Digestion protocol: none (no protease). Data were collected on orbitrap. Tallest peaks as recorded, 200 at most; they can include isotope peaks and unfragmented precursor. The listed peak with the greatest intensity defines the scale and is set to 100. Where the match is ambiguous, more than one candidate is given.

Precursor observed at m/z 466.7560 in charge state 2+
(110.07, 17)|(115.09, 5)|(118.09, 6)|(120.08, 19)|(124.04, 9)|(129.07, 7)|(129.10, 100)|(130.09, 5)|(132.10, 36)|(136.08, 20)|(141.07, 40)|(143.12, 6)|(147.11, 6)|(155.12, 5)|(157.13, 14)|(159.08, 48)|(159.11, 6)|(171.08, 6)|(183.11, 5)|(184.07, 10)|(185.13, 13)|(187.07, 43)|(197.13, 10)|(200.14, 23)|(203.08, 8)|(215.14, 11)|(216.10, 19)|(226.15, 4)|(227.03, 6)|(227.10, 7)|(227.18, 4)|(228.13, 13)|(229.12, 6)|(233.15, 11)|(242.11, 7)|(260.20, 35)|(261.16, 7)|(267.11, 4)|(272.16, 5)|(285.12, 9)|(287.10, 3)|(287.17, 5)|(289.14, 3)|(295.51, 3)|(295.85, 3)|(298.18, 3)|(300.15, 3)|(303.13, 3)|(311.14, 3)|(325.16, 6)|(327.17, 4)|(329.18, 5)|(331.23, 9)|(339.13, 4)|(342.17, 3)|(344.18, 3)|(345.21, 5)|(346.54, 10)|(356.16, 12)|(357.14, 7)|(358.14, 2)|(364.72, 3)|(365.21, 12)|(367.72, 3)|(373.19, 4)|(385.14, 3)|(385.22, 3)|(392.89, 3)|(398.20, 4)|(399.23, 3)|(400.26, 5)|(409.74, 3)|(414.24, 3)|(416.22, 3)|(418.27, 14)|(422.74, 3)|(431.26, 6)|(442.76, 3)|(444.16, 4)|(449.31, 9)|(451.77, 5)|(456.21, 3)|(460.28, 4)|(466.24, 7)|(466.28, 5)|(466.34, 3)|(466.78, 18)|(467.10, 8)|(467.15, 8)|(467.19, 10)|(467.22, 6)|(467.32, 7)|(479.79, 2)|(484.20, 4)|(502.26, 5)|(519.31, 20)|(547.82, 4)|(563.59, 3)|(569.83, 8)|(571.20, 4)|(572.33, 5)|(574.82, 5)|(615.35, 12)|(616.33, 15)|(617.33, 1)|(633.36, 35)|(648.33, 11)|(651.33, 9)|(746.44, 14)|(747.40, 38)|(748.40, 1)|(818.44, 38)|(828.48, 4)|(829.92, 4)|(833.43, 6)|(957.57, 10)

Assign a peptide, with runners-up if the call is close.
GEINTSAKL - very high, 99%

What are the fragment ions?
159.08: a_2 | 187.07: b_2 | 132.10: y_1 | 633.36: y_6 | 260.20: y_2 | 519.31: y_5 | 616.33: y_6-NH3 | 418.27: y_4 | 746.44: y_7 | 365.21: y_7-NH3 2+ | 615.35: y_6-H2O | 285.12: internal NTS-H2O | 331.23: y_3 | 287.17: internal SAK | 329.18: internal INT | 400.26: y_4-H2O | 272.16: a_3 | 416.22: internal INTS | 364.72: y_7-H2O 2+ | 300.15: b_3 | 303.13: internal NTS | 617.33: y_6-NH3 isotope